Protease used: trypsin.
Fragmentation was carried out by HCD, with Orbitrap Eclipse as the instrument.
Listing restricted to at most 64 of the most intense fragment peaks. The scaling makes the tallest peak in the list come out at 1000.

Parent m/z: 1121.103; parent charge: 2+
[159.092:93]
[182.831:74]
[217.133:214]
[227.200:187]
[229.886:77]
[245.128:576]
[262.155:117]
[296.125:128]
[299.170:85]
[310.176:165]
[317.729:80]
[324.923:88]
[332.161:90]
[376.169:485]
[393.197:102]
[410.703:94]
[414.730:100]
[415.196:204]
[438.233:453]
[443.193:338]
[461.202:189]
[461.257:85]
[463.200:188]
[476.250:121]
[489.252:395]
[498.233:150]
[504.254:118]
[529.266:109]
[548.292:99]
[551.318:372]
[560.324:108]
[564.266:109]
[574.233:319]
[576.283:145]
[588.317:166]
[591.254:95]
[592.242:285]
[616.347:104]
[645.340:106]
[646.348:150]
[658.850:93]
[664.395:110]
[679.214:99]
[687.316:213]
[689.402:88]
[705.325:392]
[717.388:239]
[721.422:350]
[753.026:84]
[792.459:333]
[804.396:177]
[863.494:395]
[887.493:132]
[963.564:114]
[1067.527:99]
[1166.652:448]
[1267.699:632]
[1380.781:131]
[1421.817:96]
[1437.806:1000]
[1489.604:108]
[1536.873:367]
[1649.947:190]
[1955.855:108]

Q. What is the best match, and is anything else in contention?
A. ESPFMLVGITGFVAAGLIGAYK (99%)

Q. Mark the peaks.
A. y15 at 1437.81 | y13 at 1267.70 | PF internal at 245.13 | PFM internal at 376.17 | y4 at 438.23 | y12 at 1166.65 | PFML internal at 489.25 | y9 at 863.49 | b6 at 705.33 | y5 at 551.32 | y16 at 1536.87 | y7 at 721.42 | b4-H2O at 443.19 | y8 at 792.46 | b5-H2O at 574.23 | b5 at 592.24 | PF-CO internal at 217.13 | b6-H2O at 687.32 | y17 at 1649.95 | b4 at 461.20 | SPFM internal at 463.20 | b7 at 804.40 | PFMLV internal at 588.32 | y2 at 310.18 | y14 at 1380.78 | b3-H2O at 296.13 | y6 at 664.40 | PFMLVG internal at 645.34 | SPF internal at 332.16 | VAAG internal at 299.17